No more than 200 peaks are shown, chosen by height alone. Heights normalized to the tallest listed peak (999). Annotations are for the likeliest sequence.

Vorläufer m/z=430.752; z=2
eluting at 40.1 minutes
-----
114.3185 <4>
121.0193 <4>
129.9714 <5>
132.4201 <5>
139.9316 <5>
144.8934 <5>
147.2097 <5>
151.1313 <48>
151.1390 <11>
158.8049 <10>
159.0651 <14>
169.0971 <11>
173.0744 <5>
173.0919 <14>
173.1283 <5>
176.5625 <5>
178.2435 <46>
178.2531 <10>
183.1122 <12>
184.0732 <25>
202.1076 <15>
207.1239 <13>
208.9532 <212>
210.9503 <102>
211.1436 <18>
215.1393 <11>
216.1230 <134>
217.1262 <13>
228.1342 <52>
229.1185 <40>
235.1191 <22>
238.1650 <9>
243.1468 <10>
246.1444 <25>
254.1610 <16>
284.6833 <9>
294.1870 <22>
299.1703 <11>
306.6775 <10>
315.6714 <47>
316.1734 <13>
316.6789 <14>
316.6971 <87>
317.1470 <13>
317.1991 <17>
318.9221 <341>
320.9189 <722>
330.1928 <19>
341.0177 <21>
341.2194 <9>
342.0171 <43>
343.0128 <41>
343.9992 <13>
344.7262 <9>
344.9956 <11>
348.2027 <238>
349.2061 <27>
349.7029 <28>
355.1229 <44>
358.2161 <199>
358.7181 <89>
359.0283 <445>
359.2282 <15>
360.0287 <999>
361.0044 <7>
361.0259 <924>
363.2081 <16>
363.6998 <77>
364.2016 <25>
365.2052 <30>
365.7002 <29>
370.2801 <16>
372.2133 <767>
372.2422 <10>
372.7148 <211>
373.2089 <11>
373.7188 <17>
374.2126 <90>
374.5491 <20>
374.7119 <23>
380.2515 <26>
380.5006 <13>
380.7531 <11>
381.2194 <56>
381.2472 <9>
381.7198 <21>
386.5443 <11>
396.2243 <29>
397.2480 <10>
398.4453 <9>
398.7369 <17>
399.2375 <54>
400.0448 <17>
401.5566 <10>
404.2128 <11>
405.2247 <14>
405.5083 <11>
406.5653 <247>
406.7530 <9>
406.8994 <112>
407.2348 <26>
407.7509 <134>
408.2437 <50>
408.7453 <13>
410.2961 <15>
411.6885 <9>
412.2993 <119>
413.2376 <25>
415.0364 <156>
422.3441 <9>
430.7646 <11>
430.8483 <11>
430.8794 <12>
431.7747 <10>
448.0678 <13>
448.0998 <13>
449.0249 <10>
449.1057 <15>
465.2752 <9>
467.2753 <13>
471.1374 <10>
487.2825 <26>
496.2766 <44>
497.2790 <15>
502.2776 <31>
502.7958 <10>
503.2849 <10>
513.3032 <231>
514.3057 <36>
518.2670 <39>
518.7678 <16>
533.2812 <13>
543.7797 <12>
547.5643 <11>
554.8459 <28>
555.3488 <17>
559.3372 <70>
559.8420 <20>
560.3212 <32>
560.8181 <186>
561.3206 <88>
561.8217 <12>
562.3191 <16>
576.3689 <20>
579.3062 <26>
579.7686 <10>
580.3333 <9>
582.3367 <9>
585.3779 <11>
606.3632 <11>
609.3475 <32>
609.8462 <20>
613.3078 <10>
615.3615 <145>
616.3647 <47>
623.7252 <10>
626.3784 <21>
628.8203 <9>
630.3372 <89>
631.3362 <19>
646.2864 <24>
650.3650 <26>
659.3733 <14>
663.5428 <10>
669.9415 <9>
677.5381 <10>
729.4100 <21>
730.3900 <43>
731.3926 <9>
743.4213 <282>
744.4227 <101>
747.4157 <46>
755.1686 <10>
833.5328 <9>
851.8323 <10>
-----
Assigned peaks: 246.1444 y2, 359.2282 y3, 513.3032 y5, 650.3650 y6, 747.4157 y7, 374.2126 y7²⁺, 211.1436 b2, 348.2027 b3, 502.2776 b5, 615.3615 b6, 743.4213 b7, 372.2133 b7²⁺, 228.1342 y2-H2O, 229.1185 y2-NH3, 341.2194 y3-H2O, 496.2766 y5-NH3, 730.3900 y7-NH3, 365.7002 y7-NH3²⁺, 330.1928 b3-H2O, 363.2081 b7-H2O²⁺, 363.6998 b7-NH3²⁺, 299.1703 internal GLQ, 396.2243 internal PGLQ, 405.2247 internal HPGL, 630.3372 internal PHPGLQ, 349.2061 b3 13C, 364.2016 b7-NH3²⁺ 13C, 372.7148 b7²⁺ 13C, 374.7119 y7²⁺ 13C, 497.2790 y5-NH3 13C, 503.2849 b5 13C, 514.3057 y5 13C, 616.3647 b6 13C, 631.3362 internal PHPGLQ 13C, 731.3926 y7-NH3 13C, 744.4227 b7 13C
Assignment: LPHPGLQV
Confidence in the match: very high, 99%
Modifications: none; Chemical formula: C40H65N11O10; Monoisotopic mass: 859.4916 Da; Share of listed intensity explained: 28%; Bond coverage: 6 of 7; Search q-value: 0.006; Protein match: Atlastin-3 (ATL3, Q6DD88); Residues: 265-272; Species: Homo sapiens; Stretches of unproven order: P4-G5

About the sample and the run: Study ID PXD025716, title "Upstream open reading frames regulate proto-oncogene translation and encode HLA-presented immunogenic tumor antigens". Sample source (organism): Homo sapiens. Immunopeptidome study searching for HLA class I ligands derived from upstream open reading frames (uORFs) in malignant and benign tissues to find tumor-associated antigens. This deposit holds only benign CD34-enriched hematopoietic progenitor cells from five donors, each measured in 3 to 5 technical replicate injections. No enzymatic digestion preceded the measurement of these peptides. Method used for fragmentation: CID.